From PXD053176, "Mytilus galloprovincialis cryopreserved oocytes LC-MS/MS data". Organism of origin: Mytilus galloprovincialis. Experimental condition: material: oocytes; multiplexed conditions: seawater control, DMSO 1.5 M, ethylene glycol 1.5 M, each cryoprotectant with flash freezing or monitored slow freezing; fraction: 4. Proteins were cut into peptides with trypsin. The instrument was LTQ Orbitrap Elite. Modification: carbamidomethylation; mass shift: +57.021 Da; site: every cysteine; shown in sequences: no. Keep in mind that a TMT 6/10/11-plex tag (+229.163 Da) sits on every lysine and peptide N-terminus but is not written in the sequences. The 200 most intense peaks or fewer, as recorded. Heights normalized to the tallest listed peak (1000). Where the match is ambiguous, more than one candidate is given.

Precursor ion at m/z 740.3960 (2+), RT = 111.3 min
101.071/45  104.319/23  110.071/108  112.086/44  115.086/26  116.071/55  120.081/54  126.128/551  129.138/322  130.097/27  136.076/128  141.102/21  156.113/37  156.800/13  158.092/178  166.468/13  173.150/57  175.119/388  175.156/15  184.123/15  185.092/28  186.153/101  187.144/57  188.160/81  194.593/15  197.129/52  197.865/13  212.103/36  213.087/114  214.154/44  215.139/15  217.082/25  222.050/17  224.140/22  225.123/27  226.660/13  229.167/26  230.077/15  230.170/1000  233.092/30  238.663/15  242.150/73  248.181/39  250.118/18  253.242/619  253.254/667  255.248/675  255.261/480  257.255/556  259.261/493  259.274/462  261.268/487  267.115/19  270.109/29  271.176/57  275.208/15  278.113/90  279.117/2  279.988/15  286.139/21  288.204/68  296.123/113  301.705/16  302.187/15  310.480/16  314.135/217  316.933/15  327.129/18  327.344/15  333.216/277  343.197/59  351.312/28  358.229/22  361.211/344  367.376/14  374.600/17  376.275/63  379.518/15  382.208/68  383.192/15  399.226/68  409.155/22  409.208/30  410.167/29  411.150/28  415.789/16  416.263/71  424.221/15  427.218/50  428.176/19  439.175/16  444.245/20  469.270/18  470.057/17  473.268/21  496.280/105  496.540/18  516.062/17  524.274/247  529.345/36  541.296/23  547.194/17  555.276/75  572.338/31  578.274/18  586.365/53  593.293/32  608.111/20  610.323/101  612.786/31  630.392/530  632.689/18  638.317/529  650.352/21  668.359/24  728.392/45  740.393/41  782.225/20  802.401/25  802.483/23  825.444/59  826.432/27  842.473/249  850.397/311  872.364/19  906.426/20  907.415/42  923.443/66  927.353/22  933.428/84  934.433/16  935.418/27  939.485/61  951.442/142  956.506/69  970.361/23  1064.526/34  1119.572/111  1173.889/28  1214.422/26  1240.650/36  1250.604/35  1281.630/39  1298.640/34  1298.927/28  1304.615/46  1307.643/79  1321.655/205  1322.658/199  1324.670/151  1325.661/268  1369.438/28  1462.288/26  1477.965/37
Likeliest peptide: MYNPDTIQLR
Reliability: 0.99
Chemical formula: C62[13C]4H107N16[15N]O19S
Theoretical neutral mass: 1478.7754 Da
Matched intensity: 45%
Backbone bonds with an ion: 8 of 9
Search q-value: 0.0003
Protein match: Uncharacterized protein (MGAL_10B019303, A0A8B6C9C6)
Position in protein: 105-114
Protein's organism: Mytilus galloprovincialis
Annotated peaks: 175.12 = y1 | 288.20 = y2 | 416.26 = y3 | 529.35 = y4 | 630.39 = y5 | 842.47 = y7 | 956.51 = y8 | 1119.57 = y9 | 361.21 = b1 | 524.27 = b2 | 638.32 = b3 | 850.40 = b5 | 951.44 = b6 | 1064.53 = b7 | 158.09 = y1-NH3 | 271.18 = y2-NH3 | 728.39 = y6-NH3 | 825.44 = y7-NH3 | 939.49 = y8-NH3 | 933.43 = b6-H2O | 333.22 = a1 | 496.28 = a2 | 610.32 = a3 | 923.44 = a6 | 740.39 = p(2+) | 296.12 = internal-PDT-H2O | 314.14 = internal-PDT | 327.13 = internal-NPD | 343.20 = internal-TIQ | 427.22 = internal-PDTI | 428.18 = internal-NPDT | 555.28 = internal-PDTIQ | 668.36 = internal-PDTIQL | 101.07 = immonium Q | 112.09 = immonium R-NH3 | 136.08 = immonium Y | 230.17 = cleaved tag | 126.13 = reporter | 129.14 = reporter | 934.43 = b6-H2O+i